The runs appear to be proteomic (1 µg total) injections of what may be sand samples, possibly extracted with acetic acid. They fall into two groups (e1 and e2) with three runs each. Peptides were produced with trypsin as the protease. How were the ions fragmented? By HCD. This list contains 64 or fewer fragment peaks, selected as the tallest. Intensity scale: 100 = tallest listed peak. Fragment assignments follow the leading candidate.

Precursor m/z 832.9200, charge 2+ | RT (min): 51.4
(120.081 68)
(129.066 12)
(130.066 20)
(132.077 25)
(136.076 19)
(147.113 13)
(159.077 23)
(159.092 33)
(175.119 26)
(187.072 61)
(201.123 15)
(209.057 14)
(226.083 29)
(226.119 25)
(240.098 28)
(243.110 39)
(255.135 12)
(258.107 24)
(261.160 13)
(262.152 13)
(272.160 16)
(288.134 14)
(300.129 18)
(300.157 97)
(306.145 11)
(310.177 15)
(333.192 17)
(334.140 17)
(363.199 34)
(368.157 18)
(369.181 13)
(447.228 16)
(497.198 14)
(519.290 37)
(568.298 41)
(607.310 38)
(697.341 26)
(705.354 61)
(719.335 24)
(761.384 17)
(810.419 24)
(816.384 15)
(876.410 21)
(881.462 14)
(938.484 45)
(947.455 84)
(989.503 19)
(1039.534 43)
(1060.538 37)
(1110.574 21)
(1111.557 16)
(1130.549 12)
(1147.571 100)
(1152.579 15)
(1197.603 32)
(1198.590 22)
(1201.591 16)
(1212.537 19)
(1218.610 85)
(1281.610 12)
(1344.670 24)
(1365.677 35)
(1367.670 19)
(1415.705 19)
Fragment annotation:
m/z 120.081: immonium F
m/z 159.077: a2
m/z 175.119: y1
m/z 187.072: b2
m/z 201.123: internal SL
m/z 261.160: internal LF
m/z 262.152: y2
m/z 272.160: a3
m/z 288.134: internal FAS-H2O
m/z 300.157: b3
m/z 306.145: internal FAS
m/z 363.199: y3
m/z 447.228: b4
m/z 519.290: y5
m/z 705.354: y7
m/z 816.384: y8-NH3
m/z 947.455: y9
m/z 1060.538: y10
m/z 1130.549: y11-NH3
m/z 1147.571: y11
m/z 1201.591: y12-NH3
m/z 1218.610: y12
m/z 1365.677: y13
Candidates:
#1 DALFASLNQGEGVTSR (secure, 99%)
PTMs: none
Precursor error: +5.3 ppm
Explained intensity: 49%
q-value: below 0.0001
Order taken from the database: D1-A2, N8-Q9, G10-E11, G12-V13
Probable co-eluting peptide: NQGMC[Carbamidomethyl]GSC[Carbamidomethyl]WAFSATGALEGQHAR [z=3] - b2 243.110, b3 300.129, y5 568.298, y6 697.341, y7 810.419, y8 881.462, y9 938.484, y10 1039.534, y11 1110.574, y12 1197.603, y13 1344.670, y14 1415.705